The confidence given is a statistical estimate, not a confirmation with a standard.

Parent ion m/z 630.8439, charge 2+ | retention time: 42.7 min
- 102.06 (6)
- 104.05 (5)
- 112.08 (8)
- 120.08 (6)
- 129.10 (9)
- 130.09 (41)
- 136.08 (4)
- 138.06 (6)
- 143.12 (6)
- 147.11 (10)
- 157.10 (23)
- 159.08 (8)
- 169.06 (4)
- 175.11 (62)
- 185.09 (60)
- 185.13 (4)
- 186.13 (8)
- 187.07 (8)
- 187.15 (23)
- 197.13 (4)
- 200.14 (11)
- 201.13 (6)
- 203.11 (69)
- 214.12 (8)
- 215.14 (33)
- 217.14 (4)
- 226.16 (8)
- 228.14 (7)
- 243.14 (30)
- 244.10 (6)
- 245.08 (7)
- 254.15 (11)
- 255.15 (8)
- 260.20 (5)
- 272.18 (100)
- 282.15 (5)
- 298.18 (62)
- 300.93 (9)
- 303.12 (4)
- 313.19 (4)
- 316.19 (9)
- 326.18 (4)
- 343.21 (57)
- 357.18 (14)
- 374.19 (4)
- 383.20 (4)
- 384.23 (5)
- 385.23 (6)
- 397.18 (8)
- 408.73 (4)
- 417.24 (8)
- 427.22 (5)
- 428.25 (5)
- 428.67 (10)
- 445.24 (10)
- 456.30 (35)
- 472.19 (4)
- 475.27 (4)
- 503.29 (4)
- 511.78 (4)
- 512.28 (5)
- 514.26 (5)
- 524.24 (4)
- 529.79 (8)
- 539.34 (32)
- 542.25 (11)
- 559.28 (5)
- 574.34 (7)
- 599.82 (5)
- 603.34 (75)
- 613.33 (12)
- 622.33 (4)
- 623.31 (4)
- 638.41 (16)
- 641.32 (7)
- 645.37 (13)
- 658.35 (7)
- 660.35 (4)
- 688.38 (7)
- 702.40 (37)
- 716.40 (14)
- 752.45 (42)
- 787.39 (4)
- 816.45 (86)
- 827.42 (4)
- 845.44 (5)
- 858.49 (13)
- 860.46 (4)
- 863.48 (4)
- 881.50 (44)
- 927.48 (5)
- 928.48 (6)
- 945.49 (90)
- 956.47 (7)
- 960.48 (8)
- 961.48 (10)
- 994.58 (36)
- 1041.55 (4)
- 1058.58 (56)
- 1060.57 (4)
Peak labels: y2 (272.18) | y3 (343.21) | y4 (456.30) | y5 (603.34) | y6 (702.40) | y7 (816.45) | y7++ (408.73) | y8 (945.49) | y9 (1058.58) | y9++ (529.79) | b2 (203.11) | b3 (316.19) | b4 (445.24) | b5 (559.28) | b6 (658.35) | y2-NH3 (255.15) | y3-NH3 (326.18) | y5-CH4SO (539.34) | y6-CH4SO (638.41) | y7-CH4SO (752.45) | y8-CH4SO (881.50) | y8-H2O (927.48) | y9-CH4SO (994.58) | y9-NH3 (1041.55) | b2-H2O (185.09) | b3-H2O (298.18) | b4-H2O (427.22) | b5-NH3 (542.25) | b6-NH3 (641.32) | a2 (175.11) | a4 (417.24) | parent-NH3++ (622.33) | int(LA) (185.13) | int(NV-CO) (186.13) | int(TL-CO) (187.15) | int(TL-H2O) (197.13) | int(NV) (214.12) | int(TL) (215.14) | int(LE) (243.14) | int(EN) (244.10) | int(LEN) (357.18) | immonium E (102.06) | immonium M (104.05)
Best candidate: TTLENVM[Oxidation]LAPR (confident)
Modified residues: oxidation on M7
Chemical formula: C53H93N15O18S
Bonds covered: 8 of 10
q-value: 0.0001
Measured neutral mass: 1259.673 Da
Residues the ladder does not order: P10-R11

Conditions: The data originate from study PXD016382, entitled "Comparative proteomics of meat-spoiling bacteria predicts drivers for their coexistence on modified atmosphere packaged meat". Protease for the digest: trypsin. Instrument = Q Exactive HF-X; fragmentation = HCD.